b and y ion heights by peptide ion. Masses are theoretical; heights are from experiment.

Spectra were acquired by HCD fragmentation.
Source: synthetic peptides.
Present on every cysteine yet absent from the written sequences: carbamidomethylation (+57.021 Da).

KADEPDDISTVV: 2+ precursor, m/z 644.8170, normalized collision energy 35
#1 1171.55 / 8 b11+
#2 1072.48 / 96 b10+
#3 971.43 / 50 b9+
#4 884.40 / 202 b8+
#5 771.32 / 1000 b7+
#6 656.29 / 122 b6+
#7 586.28 / 4 b11++
#8 541.26 / 13 b5+
#9 536.74 / 6 b10++
#10 486.22 / 10 b9++
#11 444.21 / 178 b4+
#12 442.70 / 9 b8++
#13 386.16 / 60 b7++
#14 328.65 / 18 b6++
#15 318.20 / 5 y3+
#16 315.17 / 57 b3+
#17 217.15 / 189 y2+
#18 200.14 / 15 b2+
#19 118.09 / 76 y1+

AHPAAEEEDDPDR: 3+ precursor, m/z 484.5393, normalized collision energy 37
#1 746.30 / 113 y6+
#2 706.32 / 79 b7+
#3 617.25 / 164 y5+
#4 577.27 / 151 b6+
#5 502.23 / 144 y4+
#6 448.23 / 171 b5+
#7 387.20 / 1000 y3+
#8 377.19 / 102 b4+
#9 290.15 / 78 y2+
#10 209.10 / 375 b2+
#11 194.10 / 96 y3++
#12 175.12 / 410 y1+

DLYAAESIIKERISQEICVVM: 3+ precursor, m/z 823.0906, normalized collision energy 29
#1 1159.61 / 141 b20++
#2 1120.08 / 72 y19++
#3 1110.07 / 1000 b19++
#4 1060.54 / 811 b18++
#5 980.52 / 717 b17++
#6 976.50 / 100 b9+
#7 923.98 / 630 b16++
#8 859.47 / 90 y14++
#9 795.43 / 86 b14++
#10 750.33 / 90 b7+
#11 663.30 / 149 b6+
#12 534.26 / 186 b5+
#13 463.22 / 151 b4+
#14 392.18 / 166 b3+
#15 249.13 / 796 y2+
#16 229.12 / 275 b2+
#17 150.06 / 683 y1+

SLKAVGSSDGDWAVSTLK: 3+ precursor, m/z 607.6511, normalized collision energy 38
#1 1017.48 / 192 b11+
#2 976.51 / 140 y9+
#3 919.49 / 97 y8+
#4 804.46 / 328 y7+
#5 643.38 / 119 b7+
#6 618.38 / 1000 y6+
#7 556.35 / 99 b6+
#8 547.34 / 682 y5+
#9 499.32 / 378 b5+
#10 448.28 / 673 y4+
#11 400.26 / 493 b4+
#12 361.24 / 226 y3+
#13 329.22 / 94 b3+
#14 260.20 / 340 y2+
#15 201.12 / 327 b2+
#16 147.11 / 733 y1+

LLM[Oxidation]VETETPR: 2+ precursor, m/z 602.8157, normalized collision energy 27
#1 1091.54 / 46 y9+
#2 978.46 / 756 y8+
#3 933.46 / 5 b8+
#4 832.41 / 179 b7+
#5 831.42 / 1000 y7+
#6 732.35 / 895 y6+
#7 703.37 / 11 b6+
#8 603.31 / 691 y5+
#9 602.32 / 79 b5+
#10 546.27 / 257 y9++
#11 502.26 / 149 y4+
#12 489.73 / 646 y8++
#13 473.28 / 75 b4+
#14 374.21 / 413 b3+
#15 373.22 / 165 y3+
#16 366.68 / 2 y6++
#17 272.17 / 155 y2+
#18 227.18 / 319 b2+
#19 175.12 / 41 y1+

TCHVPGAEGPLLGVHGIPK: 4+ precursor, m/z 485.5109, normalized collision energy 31
#1 1087.66 / 32 y11+
#2 1030.64 / 15 y10+
#3 933.59 / 121 y9+
#4 909.39 / 57 b9+
#5 852.37 / 33 b8+
#6 820.50 / 420 y8+
#7 723.32 / 305 b7+
#8 721.41 / 38 y15++
#9 707.42 / 803 y7+
#10 672.89 / 46 y14++
#11 652.29 / 234 b6+
#12 650.40 / 92 y6+
#13 608.86 / 78 y12++
#14 595.27 / 13 b5+
#15 551.33 / 254 y5+
#16 544.33 / 270 y11++
#17 515.82 / 308 y10++
#18 503.72 / 43 b10++
#19 498.21 / 878 b4+
#20 481.28 / 114 y15+++
#21 467.30 / 221 y9++
#22 455.20 / 88 b9++
#23 426.69 / 85 b8++
#24 414.27 / 193 y4+
#25 410.76 / 403 y8++
#26 399.14 / 912 b3+
#27 363.23 / 60 y11+++
#28 362.17 / 108 b7++
#29 357.25 / 32 y3+
#30 354.21 / 305 y7++
#31 344.22 / 406 y10+++
#32 326.65 / 119 b6++
#33 325.70 / 19 y6++
#34 298.14 / 13 b5++
#35 276.17 / 149 y5++
#36 262.09 / 19 b2+
#37 244.17 / 1000 y2+
#38 147.11 / 178 y1+

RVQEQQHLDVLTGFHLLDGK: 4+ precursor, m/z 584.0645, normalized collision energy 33
#1 987.53 / 130 y9+
#2 886.48 / 127 y8+
#3 826.43 / 204 b14++
#4 769.40 / 466 b6+
#5 752.90 / 346 b13++
#6 724.39 / 155 b12++
#7 710.71 / 529 b18+++
#8 682.39 / 256 y6+
#9 673.86 / 200 b11++
#10 672.37 / 253 b17+++
#11 657.86 / 241 y12++
#12 641.34 / 242 b5+
#13 634.67 / 94 b16+++
#14 617.32 / 696 b10++
#15 596.98 / 370 b15+++
#16 567.79 / 734 b9++
#17 550.81 / 66 y10++
#18 545.33 / 374 y5+
#19 522.29 / 186 y14+++
#20 513.28 / 202 b4+
#21 510.27 / 216 b8++
#22 494.27 / 73 y9++
#23 453.73 / 507 b7++
#24 443.74 / 67 y8++
#25 438.91 / 86 y12+++
#26 432.25 / 229 y4+
#27 384.24 / 80 b3+
#28 341.70 / 288 y6++
#29 319.16 / 160 y3+
#30 228.13 / 90 y6+++
#31 204.13 / 1000 y2+
#32 147.11 / 418 y1+

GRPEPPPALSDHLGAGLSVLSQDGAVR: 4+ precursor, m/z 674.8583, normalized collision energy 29
#1 1117.56 / 29 b11+
#2 1031.55 / 21 y10+
#3 983.52 / 110 y20++
#4 983.03 / 106 b20++
#5 944.52 / 38 y9+
#6 926.49 / 383 b19++
#7 876.96 / 557 b18++
#8 845.45 / 392 y8+
#9 841.44 / 16 b26+++
#10 833.44 / 321 b17++
#11 828.43 / 43 y25+++
#12 802.42 / 28 b8+
#13 776.90 / 267 b16++
#14 748.39 / 120 b15++
#15 732.36 / 1000 y7+
#16 712.87 / 41 b14++
#17 684.70 / 50 b21+++
#18 684.36 / 76 b13++
#19 665.36 / 41 y14++
#20 656.02 / 13 y20+++
#21 655.69 / 15 b20+++
#22 645.33 / 350 y6+
#23 634.33 / 10 b6+
#24 627.81 / 43 b12++
#25 618.00 / 9 b19+++
#26 584.97 / 100 b18+++
#27 555.96 / 16 b17+++
#28 537.28 / 48 b5+
#29 518.27 / 111 b16+++
#30 517.27 / 376 y5+
#31 501.77 / 9 b10++
#32 499.26 / 9 b15+++
#33 472.76 / 15 y9++
#34 458.26 / 25 b9++
#35 423.23 / 124 y8++
#36 402.25 / 298 y4+
#37 401.71 / 34 b8++
#38 366.69 / 80 y7++
#39 366.20 / 15 b7++
#40 345.22 / 19 y3+
#41 323.17 / 40 y6++
#42 317.67 / 28 b6++
#43 311.18 / 31 b3+
#44 274.19 / 49 y2+
#45 259.14 / 7 y5++
#46 175.12 / 105 y1+

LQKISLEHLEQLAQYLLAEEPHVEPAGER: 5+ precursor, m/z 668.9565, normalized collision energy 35
#1 1503.85 / 51 b13+
#2 1249.58 / 65 y11+
#3 1191.67 / 68 b10+
#4 991.50 / 491 y9+
#5 897.99 / 173 b15++
#6 894.44 / 132 y8+
#7 855.43 / 157 y15++
#8 816.46 / 604 b14++
#9 773.90 / 214 y14++
#10 757.38 / 375 y7+
#11 752.43 / 539 b13++
#12 717.35 / 784 y13++
#13 716.91 / 470 b12++
#14 660.81 / 755 y12++
#15 660.37 / 825 b11++
#16 658.32 / 433 y6+
#17 625.29 / 250 y11++
#18 596.34 / 177 b10++
#19 560.77 / 54 y10++
#20 529.27 / 473 y5+
#21 496.25 / 1000 y9++
#22 483.33 / 79 b4+
#23 478.28 / 94 b12+++
#24 447.73 / 281 y8++
#25 440.58 / 48 b11+++
#26 361.18 / 48 y3+
#27 242.15 / 354 b2+
#28 175.12 / 263 y1+

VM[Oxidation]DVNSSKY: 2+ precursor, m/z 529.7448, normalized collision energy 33
#1 959.41 / 454 y8+
#2 877.41 / 32 b8+
#3 812.38 / 1000 y7+
#4 697.35 / 242 y6+
#5 662.28 / 34 b6+
#6 598.28 / 535 y5+
#7 575.25 / 57 b5+
#8 484.24 / 224 y4+
#9 480.21 / 132 y8++
#10 461.21 / 124 b4+
#11 439.21 / 38 b8++
#12 397.21 / 214 y3+
#13 362.14 / 527 b3+
#14 310.18 / 332 y2+
#15 247.11 / 245 b2+
#16 182.08 / 168 y1+

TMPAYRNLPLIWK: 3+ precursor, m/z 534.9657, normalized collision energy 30
#1 751.42 / 8 y12++
#2 685.90 / 1000 y11++
#3 656.41 / 64 y5+
#4 637.37 / 100 y10++
#5 601.86 / 41 y9++
#6 559.36 / 7 y4+
#7 446.28 / 34 y3+
#8 333.19 / 161 y2+
#9 328.71 / 7 y5++
#10 233.10 / 71 b2+
#11 147.11 / 77 y1+